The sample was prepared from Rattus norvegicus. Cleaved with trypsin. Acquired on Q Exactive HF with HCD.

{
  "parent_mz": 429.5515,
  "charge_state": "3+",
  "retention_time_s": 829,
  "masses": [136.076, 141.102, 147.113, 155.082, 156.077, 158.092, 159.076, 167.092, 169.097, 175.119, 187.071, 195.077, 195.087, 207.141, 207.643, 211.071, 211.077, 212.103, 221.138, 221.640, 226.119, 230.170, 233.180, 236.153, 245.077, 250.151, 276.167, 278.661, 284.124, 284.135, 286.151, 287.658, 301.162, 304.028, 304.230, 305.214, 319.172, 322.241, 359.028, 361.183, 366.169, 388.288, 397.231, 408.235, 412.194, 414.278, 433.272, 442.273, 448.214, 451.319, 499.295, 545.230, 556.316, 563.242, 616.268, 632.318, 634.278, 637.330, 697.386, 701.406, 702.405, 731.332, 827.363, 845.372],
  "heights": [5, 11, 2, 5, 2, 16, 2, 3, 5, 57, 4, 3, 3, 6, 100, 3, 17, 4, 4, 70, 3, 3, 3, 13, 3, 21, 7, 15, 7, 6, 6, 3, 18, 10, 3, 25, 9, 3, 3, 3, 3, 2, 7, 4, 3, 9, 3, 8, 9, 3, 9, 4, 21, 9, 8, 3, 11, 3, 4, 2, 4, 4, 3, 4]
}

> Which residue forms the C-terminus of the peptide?
Residue: arginine (R).

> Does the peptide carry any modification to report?
Yes, modified as follows: a TMTpro tag on the N-terminus.

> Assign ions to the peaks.
155.082	internal-GP
158.092	y1-NH3
175.119	y1
212.103	internal-GGP
221.640	b1(2+)
226.119	internal-PQ
250.151	b2(2+)
278.661	b3(2+)
305.214	whole tag
366.169	y6(2+)
414.278	a1
442.273	b1
499.295	b2
556.316	b3
616.268	y5-H2O
634.278	y5
731.332	y6
827.363	y8-H2O
845.372	y8

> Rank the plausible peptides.
#1 (+304.21)-HGGPQDTDR, 0.95

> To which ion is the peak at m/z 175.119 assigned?
The peak at m/z 175.119 belongs to y1, i.e. the last residue (R), charge 1+.

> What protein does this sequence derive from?
Copper chaperone for superoxide dismutase (Ccs, Q9JK72), residues 155 to 163.

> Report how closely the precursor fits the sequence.
With a calculated m/z of 429.5518, the error comes to -0.7 ppm.

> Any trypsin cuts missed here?
No, none.